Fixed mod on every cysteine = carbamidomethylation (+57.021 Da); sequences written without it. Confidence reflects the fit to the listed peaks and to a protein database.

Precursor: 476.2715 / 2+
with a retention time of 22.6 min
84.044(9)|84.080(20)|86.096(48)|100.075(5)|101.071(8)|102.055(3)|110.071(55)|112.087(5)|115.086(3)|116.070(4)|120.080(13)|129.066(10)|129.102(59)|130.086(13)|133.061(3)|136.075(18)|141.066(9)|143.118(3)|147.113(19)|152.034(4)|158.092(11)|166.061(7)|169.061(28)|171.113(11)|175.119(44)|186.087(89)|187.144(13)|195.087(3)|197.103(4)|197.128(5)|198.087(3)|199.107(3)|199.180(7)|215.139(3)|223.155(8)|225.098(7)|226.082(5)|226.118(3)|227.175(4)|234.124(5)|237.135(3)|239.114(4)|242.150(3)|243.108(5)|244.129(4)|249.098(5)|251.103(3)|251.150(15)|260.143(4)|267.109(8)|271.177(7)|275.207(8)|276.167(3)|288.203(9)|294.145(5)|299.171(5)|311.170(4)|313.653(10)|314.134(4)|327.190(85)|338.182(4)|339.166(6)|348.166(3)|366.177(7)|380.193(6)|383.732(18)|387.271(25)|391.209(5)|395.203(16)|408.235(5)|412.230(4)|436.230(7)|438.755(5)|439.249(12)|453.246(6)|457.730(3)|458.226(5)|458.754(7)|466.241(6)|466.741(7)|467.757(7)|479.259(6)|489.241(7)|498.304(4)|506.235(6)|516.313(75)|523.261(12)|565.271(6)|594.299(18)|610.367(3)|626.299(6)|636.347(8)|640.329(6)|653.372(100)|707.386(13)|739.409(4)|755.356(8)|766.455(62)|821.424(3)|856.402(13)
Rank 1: GQLHEVIR
Estimated confidence: near certain, 99%
Matched intensity: 62% | Order not fixed by the main ion series: G1-Q2
Peak assignments:
m/z 653.372: y5
m/z 186.087: b2
m/z 327.190: y5^2+
m/z 516.313: y4
m/z 766.455: y6
m/z 110.071: immonium H
m/z 86.096: immonium L/I
m/z 175.119: y1
m/z 169.061: b2-NH3
m/z 387.271: y3
m/z 383.732: y6^2+
m/z 251.150: int(LH)
m/z 439.249: y7-NH3^2+
m/z 158.092: a2
m/z 84.044: immonium E-H2O
m/z 288.203: y2
m/z 223.155: int(LH-CO)
m/z 267.109: int(HE)
m/z 101.071: immonium Q
m/z 636.347: y5-NH3
m/z 467.757: prec-NH3^2+
m/z 271.177: a3
m/z 366.177: int(HEV)
m/z 436.230: b4
m/z 565.271: b5
m/z 380.193: int(LHE)
m/z 479.259: int(LHEV)
m/z 112.087: immonium R-NH3
m/z 249.098: int(HE-H2O)
m/z 299.171: b3
m/z 438.755: y7-H2O^2+
m/z 408.235: a4
m/z 498.304: y4-H2O
m/z 239.114: int(HE-CO)
m/z 102.055: immonium E
m/z 348.166: int(HEV-H2O)
m/z 242.150: int(QL)
Likely co-fragmented peptide: QNLAQGYR/2 at m/z 475.25, with b2 243.108, y2 338.182, y3 395.203, y4 523.261, y5 594.299, y6 707.386, y7 821.424

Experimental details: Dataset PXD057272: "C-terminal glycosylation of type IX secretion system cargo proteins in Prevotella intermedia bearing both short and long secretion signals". The material is from Prevotella intermedia ATCC 25611 = DSM 20706. Sample details: strain: ATCC 25611; medium: brain-heart infusion and tryptic soy broth with hemin, vitamin K and cysteine; time: 24 h growth. enzyme=trypsin. Instrument for these spectra: Orbitrap Fusion Lumos.